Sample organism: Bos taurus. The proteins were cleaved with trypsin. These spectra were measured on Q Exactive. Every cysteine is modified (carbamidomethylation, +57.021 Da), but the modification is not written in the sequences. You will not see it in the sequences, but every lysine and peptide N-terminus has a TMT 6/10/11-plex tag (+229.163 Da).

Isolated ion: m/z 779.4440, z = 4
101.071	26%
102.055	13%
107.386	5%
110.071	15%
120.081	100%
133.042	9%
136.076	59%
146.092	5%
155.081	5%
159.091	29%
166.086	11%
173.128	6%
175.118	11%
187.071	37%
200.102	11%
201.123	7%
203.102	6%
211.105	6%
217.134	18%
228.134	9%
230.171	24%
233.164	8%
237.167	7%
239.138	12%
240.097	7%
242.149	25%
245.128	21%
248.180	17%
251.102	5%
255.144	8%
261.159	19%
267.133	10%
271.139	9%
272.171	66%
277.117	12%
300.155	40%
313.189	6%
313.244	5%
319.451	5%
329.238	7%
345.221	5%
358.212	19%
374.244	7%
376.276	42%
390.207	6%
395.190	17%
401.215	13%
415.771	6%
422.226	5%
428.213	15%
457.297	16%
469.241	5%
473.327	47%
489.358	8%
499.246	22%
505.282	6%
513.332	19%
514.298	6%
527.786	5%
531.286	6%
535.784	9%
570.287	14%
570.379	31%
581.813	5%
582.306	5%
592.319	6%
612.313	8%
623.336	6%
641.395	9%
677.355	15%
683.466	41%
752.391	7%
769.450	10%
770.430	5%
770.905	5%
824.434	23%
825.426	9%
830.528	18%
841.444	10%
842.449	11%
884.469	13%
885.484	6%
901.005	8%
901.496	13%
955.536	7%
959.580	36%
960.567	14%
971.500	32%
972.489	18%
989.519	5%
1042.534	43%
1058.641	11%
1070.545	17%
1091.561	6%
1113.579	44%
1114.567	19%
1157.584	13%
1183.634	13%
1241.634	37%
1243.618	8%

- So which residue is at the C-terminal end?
  K = lysine.

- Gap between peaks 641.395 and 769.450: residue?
  It works out to 128.055, which fits glutamine (Q) (residue mass 128.059).

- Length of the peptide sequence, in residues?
  Residues: 21.

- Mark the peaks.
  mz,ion
376.28,y1 +K
513.33,y2 +H
641.40,y3 +Q
769.45,y4 +Q
884.47,y5 +D
1070.55,y6 +W
535.78,y6^2+
1183.63,y7 +L
592.32,y7^2+
901.01,y12^2+
457.30,b2 +NL
570.38,b3 +L
683.47,b4 +L
830.53,b5 +F
959.58,b6 +E
1058.64,b7 +V
770.43,y10-NH3^2+
358.21,internal PFL
374.24,internal LLF
505.28,internal PFLF
101.07,imm. Q
102.06,imm. E
110.07,imm. H
120.08,imm. F
159.09,imm. W
230.17,whole tag

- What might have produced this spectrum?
  NLLLFEVQQPFLFLLWDQQHK
ID confidence: firm

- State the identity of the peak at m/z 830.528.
  The annotation at m/z 830.528 is b5, which stands for the first 5 residues (NLLLF), charge 1+.